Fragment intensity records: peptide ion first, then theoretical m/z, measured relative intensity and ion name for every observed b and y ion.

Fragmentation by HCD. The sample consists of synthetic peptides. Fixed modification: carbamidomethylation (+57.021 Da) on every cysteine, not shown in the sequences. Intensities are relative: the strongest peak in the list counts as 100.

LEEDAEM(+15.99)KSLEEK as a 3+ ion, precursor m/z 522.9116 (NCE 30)
BEGIN PEAKS
147.113 17 y(1)+
243.134 31 b(2)+
276.155 13 y(2)+
405.198 2 y(3)+
440.726 6 y(7)++
518.282 6 y(4)+
540.766 16 y(9)++
598.279 18 y(10)++
605.314 11 y(5)+
662.800 100 y(11)++
727.322 63 y(12)++
880.444 4 y(7)+
1049.446 4 b(9)+
1080.524 2 y(9)+
END PEAKS

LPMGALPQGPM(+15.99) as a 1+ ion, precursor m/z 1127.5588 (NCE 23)
BEGIN PEAKS
320.127 3 y(3)+
470.243 2 b(5)+
545.239 100 y(5)+
583.327 10 b(6)+
658.323 8 y(6)+
680.380 2 b(7)+
786.381 3 y(8)+
808.439 12 b(8)+
865.460 13 b(9)+
917.422 3 y(9)+
962.513 2 b(10)+
1014.475 3 y(10)+
END PEAKS

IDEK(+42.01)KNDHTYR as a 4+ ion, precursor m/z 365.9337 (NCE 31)
BEGIN PEAKS
175.119 36 y(1)+
229.118 5 b(2)+
288.648 34 y(4)++
338.182 36 y(2)+
346.162 10 y(5)++
368.525 23 y(8)+++
375.184 8 b(9)+++
403.183 29 y(6)++
411.539 11 y(9)+++
439.230 100 y(3)+
449.881 24 y(10)+++
467.230 47 y(7)++
552.283 62 y(8)++
576.289 55 y(4)+
691.316 24 y(5)+
805.359 47 y(6)+
933.454 11 y(7)+
END PEAKS

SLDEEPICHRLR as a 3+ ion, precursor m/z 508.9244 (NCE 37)
BEGIN PEAKS
175.119 25 y(1)+
201.123 22 b(2)+
288.203 9 y(2)+
291.185 2 y(4)++
316.150 6 b(3)+
371.200 5 y(5)++
427.743 4 y(6)++
444.304 2 y(3)+
476.269 100 y(7)++
540.790 31 y(8)++
581.363 5 y(4)+
605.311 55 y(9)++
662.825 78 y(10)++
719.367 3 y(11)++
741.394 6 y(5)+
951.531 7 y(7)+
END PEAKS

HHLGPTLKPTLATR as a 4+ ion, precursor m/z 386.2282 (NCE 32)
BEGIN PEAKS
138.066 4 b(2)++
175.119 20 y(1)+
194.608 9 b(3)++
223.119 12 b(4)++
271.645 2 b(5)++
275.125 98 b(2)+
276.167 18 y(2)+
322.169 2 b(6)++
329.698 11 y(6)++
347.204 59 y(3)+
366.561 6 y(10)+++
388.209 8 b(3)+
393.745 11 y(7)++
445.231 27 b(4)+
450.287 1 y(8)++
460.288 28 y(4)+
500.811 6 y(9)++
541.809 2 b(10)++
549.338 4 y(10)++
561.336 21 y(5)+
577.848 2 y(11)++
598.351 1 b(11)++
643.331 4 b(6)+
658.388 100 y(6)+
756.415 5 b(7)+
786.483 12 y(7)+
899.567 5 y(8)+
1000.615 2 y(9)+
END PEAKS

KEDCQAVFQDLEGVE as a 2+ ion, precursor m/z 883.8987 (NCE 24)
BEGIN PEAKS
148.060 26 y(1)+
247.129 16 y(2)+
258.145 3 b(2)+
304.150 17 y(3)+
373.172 4 b(3)+
416.187 1 b(7)++
433.193 18 y(4)+
489.721 1 b(8)++
533.202 4 b(4)+
546.277 7 y(5)+
553.750 2 b(9)++
611.264 27 b(10)++
661.261 11 b(5)+
667.806 16 b(11)++
732.298 40 b(6)+
760.838 73 b(13)++
789.362 29 y(7)+
810.372 36 b(14)++
831.367 100 b(7)+
936.431 25 y(8)+
978.435 23 b(8)+
1035.499 3 y(9)+
1106.494 17 b(9)+
1221.521 12 b(10)+
1334.604 10 b(11)+
1463.647 5 b(12)+
1520.669 2 b(13)+
END PEAKS

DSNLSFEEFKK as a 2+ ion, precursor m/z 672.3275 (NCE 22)
BEGIN PEAKS
147.113 24 y(1)+
203.066 12 b(2)+
275.208 13 y(2)+
317.109 77 b(3)+
422.276 17 y(3)+
430.193 43 b(4)+
457.735 2 y(7)++
514.277 7 y(8)++
517.225 14 b(5)+
551.319 15 y(4)+
571.298 56 y(9)++
599.275 1 b(10)++
614.814 78 y(10)++
680.361 17 y(5)+
793.336 4 b(7)+
827.430 33 y(6)+
914.462 100 y(7)+
922.379 5 b(8)+
1027.546 19 y(8)+
1069.447 4 b(9)+
1141.589 6 y(9)+
1197.542 3 b(10)+
END PEAKS